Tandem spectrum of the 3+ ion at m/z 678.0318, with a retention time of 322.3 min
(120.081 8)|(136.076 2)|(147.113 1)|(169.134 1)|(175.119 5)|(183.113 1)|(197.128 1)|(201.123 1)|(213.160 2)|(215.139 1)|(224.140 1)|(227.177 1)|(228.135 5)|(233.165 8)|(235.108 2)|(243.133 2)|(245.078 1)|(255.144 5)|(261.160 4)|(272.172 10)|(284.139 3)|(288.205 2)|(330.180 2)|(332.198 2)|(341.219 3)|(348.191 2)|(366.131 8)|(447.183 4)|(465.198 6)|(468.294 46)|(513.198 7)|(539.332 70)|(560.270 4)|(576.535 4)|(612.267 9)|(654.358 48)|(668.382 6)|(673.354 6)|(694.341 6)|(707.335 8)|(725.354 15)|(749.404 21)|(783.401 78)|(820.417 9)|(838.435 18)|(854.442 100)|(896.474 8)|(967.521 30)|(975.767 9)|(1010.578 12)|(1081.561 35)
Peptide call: IFSYDVILNLAEDAPVPR (confidence 99%)
Modifications: none
Calculated mass: 2031.0677 Da
Intensity explained: 84%
Bonds covered: 13 of 17
Species: Toxoplasma gondii
Neutral mass: 2031.074 Da
What each peak is: 120.081 Imm-F, 136.076 Imm-Y, 169.134 int(PV-CO), 175.119 y_1, 197.128 int(PV), 213.160 int(VI), 227.177 int(IL), 228.135 int(LN), 233.165 a_2, 235.108 int(FS), 245.078 int(ED), 255.144 y_2-NH3, 261.160 b_2, 272.172 y_2, 330.180 b_3-H2O, 341.219 int(ILN), 348.191 b_3, 366.131 int(SYD), 465.198 int(SYDV), 468.294 y_4, 513.198 int(FSYD), 539.332 y_5, 654.358 y_6, 707.335 b_6-H2O, 725.354 b_6, 783.401 y_7, 820.417 b_7-H2O, 838.435 b_7, 854.442 y_8, 967.521 y_9, 1081.561 y_10

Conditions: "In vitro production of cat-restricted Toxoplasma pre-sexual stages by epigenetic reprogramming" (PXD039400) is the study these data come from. The study covers Homo sapiens and Toxoplasma gondii RH. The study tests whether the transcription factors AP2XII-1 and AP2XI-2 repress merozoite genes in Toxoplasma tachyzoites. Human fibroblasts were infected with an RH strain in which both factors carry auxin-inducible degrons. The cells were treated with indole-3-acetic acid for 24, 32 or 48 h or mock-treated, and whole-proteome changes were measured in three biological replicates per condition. Conditions of this sample: strain: RH AP2XII-1 mAID / AP2XI-2 mAID; material: infected human foreskin fibroblast cells; genotype: AP2XII-1 and AP2XI-2 conditional double knockdown (auxin-inducible degron); treatment: indole-3-acetic acid (AP2 depletion); time: 48 h; medium: DMEM with 10% fetal bovine serum. Proteolysis was carried out with trypsin. Data were collected on Q Exactive HF.